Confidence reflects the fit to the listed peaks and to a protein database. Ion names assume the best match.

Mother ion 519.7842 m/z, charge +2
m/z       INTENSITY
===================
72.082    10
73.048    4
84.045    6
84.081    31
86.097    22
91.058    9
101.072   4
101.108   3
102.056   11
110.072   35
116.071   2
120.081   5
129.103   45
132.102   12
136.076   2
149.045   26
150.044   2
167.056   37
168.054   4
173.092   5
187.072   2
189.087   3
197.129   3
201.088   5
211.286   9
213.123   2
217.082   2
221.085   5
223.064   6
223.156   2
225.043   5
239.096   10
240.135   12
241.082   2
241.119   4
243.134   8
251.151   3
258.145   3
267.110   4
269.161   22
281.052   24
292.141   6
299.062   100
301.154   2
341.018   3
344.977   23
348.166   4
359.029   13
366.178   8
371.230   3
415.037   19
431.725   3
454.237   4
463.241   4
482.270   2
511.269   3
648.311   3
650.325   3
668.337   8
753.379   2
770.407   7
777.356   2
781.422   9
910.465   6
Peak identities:
| m/z | ion |
|---|---|
| 110.072 | imm H |
| 84.081 | imm K-NH3 |
| 269.161 | y(2) |
| 86.097 | imm L/I |
| 132.102 | y(1) |
| 240.135 | b(2)-H2O |
| 102.056 | imm E |
| 72.082 | imm V |
| 781.422 | y(7) |
| 668.337 | y(6) |
| 770.407 | b(7) |
| 84.045 | imm E-H2O |
| 910.465 | y(8) |
| 454.237 | b(8)++ |
| 241.119 | b(2)-NH3 |
| 101.108 | a(1) |
| 258.145 | b(2) |
| 650.325 | y(6)-H2O |
| 371.230 | b(3) |
| 251.151 | y(2)-H2O |
| 511.269 | precursor-NH3++ |
| 753.379 | b(7)-NH3 |
| 482.270 | y(4) |
Best candidate: KEIGENVHI [99%]
PTMs: none; Precursor mass error: +3.2 ppm; Organism: Homo sapiens; Order taken from the database: G4-E5, N6-V7

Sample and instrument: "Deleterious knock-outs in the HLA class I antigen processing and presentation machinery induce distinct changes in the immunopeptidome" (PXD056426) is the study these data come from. Sample from Homo sapiens. Recorded for this sample: strain: HAP1; material: cultured cells; extract: HLA class I immunopeptides (W6/32 immunoprecipitation). No protease digestion was performed before the peptides were measured. Fragmentation was carried out by HCD, with Q Exactive HF as the instrument.